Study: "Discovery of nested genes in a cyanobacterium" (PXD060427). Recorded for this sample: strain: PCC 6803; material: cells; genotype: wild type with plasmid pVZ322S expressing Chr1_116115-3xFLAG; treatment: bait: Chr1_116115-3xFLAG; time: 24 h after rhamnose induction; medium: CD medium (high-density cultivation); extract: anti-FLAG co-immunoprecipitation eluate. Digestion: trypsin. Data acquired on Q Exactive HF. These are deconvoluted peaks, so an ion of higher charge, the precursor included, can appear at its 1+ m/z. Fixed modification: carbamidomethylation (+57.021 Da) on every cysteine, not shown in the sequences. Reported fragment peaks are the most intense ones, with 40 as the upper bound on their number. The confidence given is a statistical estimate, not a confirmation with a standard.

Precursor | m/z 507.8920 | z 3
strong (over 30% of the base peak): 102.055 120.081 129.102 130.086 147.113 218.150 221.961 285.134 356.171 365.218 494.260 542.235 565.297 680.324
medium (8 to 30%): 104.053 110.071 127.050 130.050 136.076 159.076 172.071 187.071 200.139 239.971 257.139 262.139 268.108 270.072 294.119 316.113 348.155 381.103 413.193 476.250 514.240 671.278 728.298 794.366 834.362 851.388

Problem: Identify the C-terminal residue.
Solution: Lysine (K).

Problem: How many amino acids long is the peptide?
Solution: 14 residues in total.

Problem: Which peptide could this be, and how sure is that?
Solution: FHAGEEGNDAEFAK
Confidence in the match: 99%

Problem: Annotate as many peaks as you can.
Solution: 147.113 [y1 +K], 218.150 [y2 +A], 365.218 [y3 +F], 494.260 [y4 +E], 565.297 [y5 +A], 680.324 [y6 +D], 794.366 [y7 +N], 851.388 [y8 +G], 285.134 [b2 +FH], 356.171 [b3 +A], 413.193 [b4 +G], 542.235 [b5 +E], 671.278 [b6 +E], 728.298 [b7 +G], 129.102 [y1-18], 130.086 [y1-17], 200.139 [y2-18], 476.250 [y4-18], 834.362 [y8-17], 257.139 [a2], 514.240 [a5], 159.076 [internal-GE-28], 172.071 [internal-GN], 187.071 [internal-GE], 316.113 [internal-GEE], 348.155 [internal-AEF], 102.055 [immonium E], 110.071 [immonium H], 120.081 [immonium F]

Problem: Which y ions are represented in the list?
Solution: y1, y2, y3, y4, y5, y6, y7 and y8.

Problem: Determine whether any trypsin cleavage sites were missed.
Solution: No missed sites.

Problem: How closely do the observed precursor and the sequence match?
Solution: We calculate m/z 507.8917, so the error is +0.6 ppm.